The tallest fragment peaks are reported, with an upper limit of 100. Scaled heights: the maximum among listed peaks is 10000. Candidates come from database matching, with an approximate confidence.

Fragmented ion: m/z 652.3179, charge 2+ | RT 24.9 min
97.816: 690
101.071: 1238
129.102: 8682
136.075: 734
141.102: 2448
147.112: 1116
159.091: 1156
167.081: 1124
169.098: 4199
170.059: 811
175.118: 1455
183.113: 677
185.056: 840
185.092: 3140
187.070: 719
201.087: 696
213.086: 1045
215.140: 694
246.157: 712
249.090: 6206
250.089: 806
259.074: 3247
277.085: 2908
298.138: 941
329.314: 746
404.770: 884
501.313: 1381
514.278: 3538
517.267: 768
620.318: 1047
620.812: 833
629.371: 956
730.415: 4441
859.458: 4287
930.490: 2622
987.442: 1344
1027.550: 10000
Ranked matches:
#1 M(ox)EPAETQAAIAR | 99%
Error: -2.0 ppm; Backbone bonds with an ion: 8 of 11; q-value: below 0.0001; From protein: Plastid lipid-associated protein/fibrillin conserved domain-containing protein (PANT1444_LOCUS8647, A0A7S0HLU9); Location: 229-240; Taxon: Phaeocystis antarctica; Measured neutral mass: 1302.621 Da
Interpreted peaks:
* 175.118 = y1
* 246.157 = y2
* 501.313 = y5
* 629.371 = y6
* 730.415 = y7
* 859.458 = y8
* 930.490 = y9
* 1027.550 = y10
* 514.278 = y10(2+)
* 277.085 = b2
* 213.086 = b2-CH4SO
* 259.074 = b2-H2O
* 249.090 = a2
* 620.318 = parent-CH4SO(2+)
* 141.102 = internal-PA-CO
* 169.098 = internal-PA
* 201.087 = internal-AE
* 298.138 = internal-EPA
* 101.071 = immonium Q

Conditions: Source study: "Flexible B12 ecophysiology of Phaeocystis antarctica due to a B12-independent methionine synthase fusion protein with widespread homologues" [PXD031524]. The sample was sourced from Phaeocystis antarctica. The digest was prepared with trypsin. Source instrument: Q Exactive.